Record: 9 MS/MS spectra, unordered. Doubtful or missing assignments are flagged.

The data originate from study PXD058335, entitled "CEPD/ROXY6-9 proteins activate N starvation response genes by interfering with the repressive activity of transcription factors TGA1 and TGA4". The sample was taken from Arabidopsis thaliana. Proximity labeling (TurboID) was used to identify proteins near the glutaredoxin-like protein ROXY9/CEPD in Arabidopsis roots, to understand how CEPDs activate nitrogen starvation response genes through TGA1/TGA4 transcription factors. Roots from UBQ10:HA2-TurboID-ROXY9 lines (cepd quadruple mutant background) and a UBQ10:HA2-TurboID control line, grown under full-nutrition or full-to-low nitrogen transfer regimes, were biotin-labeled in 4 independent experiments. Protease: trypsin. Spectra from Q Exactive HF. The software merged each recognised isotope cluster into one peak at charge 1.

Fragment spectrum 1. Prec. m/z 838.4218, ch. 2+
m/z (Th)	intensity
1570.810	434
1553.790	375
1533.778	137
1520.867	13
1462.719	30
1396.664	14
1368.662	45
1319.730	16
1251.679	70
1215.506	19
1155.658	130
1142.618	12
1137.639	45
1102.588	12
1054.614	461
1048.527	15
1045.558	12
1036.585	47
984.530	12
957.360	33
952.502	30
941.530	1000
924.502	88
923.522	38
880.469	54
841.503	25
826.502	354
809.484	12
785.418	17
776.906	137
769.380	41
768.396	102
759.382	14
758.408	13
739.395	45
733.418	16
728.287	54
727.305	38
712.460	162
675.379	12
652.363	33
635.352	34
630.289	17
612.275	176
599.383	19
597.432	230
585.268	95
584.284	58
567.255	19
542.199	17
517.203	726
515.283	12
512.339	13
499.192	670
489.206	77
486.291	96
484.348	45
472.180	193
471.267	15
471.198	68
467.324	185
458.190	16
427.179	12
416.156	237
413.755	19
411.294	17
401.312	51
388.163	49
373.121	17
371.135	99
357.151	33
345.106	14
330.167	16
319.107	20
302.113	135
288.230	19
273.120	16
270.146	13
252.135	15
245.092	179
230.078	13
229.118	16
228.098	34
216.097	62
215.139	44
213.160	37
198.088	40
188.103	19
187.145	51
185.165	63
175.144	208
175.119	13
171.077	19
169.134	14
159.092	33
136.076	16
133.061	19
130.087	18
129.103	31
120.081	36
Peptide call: no reliable match
Neutral mass: 1674.829 Da

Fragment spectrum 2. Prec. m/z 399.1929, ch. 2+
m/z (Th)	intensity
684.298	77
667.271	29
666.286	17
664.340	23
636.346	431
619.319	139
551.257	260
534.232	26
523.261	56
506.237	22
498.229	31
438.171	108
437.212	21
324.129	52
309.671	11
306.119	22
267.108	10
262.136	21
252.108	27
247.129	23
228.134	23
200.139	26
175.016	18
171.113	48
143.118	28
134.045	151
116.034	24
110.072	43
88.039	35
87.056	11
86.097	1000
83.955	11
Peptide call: not identified
Neutral mass: 796.371 Da

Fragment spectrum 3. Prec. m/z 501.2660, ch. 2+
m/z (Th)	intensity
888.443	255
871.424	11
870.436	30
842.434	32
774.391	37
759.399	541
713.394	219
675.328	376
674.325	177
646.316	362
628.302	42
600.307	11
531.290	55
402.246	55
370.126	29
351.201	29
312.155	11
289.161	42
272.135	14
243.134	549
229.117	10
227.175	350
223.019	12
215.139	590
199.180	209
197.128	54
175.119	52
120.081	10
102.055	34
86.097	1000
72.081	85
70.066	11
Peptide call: unidentified
Neutral mass: 1000.517 Da

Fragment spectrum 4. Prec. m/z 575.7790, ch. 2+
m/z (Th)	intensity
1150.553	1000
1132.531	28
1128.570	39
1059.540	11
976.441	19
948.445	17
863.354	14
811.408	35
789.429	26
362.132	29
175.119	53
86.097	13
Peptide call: no peptide assigned
Neutral mass: 1149.543 Da

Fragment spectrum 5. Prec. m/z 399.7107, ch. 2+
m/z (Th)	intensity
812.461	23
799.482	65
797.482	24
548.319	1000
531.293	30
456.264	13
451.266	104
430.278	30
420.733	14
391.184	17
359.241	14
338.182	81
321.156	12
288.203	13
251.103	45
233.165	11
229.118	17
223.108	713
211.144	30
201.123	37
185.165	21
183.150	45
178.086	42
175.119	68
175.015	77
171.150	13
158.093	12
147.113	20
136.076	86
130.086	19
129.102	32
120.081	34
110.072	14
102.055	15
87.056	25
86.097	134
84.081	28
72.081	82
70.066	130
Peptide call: unidentified
Neutral mass: 797.407 Da

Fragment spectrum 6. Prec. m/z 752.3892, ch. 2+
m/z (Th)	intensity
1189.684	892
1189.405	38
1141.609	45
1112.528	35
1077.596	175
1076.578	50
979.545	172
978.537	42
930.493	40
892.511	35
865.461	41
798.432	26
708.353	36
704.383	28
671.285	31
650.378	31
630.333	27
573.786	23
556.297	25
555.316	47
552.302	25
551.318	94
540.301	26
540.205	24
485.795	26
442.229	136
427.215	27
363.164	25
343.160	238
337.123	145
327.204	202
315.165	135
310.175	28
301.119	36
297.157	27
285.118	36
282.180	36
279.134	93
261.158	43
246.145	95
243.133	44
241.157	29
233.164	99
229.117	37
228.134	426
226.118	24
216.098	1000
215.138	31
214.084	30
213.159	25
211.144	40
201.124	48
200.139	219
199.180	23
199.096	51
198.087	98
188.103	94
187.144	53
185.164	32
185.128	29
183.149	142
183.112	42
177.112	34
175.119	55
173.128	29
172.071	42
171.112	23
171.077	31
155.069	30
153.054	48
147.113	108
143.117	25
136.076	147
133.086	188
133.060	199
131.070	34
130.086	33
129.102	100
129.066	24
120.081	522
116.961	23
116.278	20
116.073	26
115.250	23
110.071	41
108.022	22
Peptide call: NTFYIEALELYK (confidence 0.80)
Neutral mass: 1502.764 Da
Fragment assignments: 120.081 is immonium F, 129.102 is y1-H2O, 130.086 is y1-NH3, 136.076 is immonium Y, 147.113 is y1, 188.103 is a2, 198.087 is b2-H2O, 216.098 is b2, 310.175 is y2, 363.164 is b3, 552.302 is y4, 865.461 is y7, 978.537 is y8, 1141.609 is y9

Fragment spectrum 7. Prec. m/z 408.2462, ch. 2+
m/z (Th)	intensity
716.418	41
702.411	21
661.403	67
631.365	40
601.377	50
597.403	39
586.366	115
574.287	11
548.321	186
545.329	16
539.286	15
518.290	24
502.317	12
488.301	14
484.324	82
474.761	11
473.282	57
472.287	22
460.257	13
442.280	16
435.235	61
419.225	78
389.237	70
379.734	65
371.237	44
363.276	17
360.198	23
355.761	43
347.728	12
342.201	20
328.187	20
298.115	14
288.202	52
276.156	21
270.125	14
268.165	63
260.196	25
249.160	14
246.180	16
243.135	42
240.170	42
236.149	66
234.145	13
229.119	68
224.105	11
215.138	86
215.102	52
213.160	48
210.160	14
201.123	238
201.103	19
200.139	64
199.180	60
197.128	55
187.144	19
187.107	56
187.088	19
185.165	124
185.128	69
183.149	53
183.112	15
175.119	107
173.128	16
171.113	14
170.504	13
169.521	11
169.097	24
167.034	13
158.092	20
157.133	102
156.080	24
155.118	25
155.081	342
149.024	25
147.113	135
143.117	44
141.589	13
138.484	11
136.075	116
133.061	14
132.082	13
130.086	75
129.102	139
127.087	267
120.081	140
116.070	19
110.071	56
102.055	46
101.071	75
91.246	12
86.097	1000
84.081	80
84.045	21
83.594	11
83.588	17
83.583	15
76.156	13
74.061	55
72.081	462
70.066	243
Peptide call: GPIIM[+15.9949]LR (confidence 0.45); or GPLIM[+15.9949]IR (confidence 0.45); or LALEEIK (confidence 0.10)
Neutral mass: 814.478 Da
Fragment assignments (top candidate): 70.066 is immonium P, 86.097 is immonium L/I, 127.087 is a2, 155.081 is b2, 158.092 is y1-NH3, 175.119 is y1, 240.170 is a3, 268.165 is b3, 288.202 is y2, 371.237 is y3-CH4SO, 379.734 is y6²⁺, 435.235 is y3, 484.324 is y4-CH4SO, 548.321 is y4, 661.403 is y5

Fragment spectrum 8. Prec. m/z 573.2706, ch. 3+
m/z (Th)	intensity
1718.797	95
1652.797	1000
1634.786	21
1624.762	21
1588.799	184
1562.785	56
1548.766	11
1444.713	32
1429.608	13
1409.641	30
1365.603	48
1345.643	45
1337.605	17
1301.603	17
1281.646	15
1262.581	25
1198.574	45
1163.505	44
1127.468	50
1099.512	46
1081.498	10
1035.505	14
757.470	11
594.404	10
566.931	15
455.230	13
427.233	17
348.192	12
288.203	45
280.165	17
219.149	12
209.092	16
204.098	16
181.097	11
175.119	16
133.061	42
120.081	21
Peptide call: unassigned
Neutral mass: 1716.790 Da

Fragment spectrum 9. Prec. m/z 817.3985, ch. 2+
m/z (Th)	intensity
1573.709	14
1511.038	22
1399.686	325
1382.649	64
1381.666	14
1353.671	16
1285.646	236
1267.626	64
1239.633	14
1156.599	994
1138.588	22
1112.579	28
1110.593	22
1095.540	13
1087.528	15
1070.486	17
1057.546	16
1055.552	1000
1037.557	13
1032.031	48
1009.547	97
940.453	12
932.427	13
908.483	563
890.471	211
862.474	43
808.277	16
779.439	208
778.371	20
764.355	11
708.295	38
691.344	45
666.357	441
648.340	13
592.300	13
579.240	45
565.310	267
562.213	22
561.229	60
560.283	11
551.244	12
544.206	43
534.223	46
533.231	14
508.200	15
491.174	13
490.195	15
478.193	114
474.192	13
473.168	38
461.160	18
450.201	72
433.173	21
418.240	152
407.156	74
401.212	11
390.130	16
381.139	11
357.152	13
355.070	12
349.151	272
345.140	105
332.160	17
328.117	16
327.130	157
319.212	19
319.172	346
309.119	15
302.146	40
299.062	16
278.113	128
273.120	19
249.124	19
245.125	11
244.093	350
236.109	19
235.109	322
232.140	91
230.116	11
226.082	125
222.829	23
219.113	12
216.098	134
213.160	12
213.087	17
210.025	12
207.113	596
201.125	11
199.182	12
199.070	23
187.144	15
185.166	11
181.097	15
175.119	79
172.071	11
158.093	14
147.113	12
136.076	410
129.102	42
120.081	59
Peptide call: none found
Neutral mass: 1632.782 Da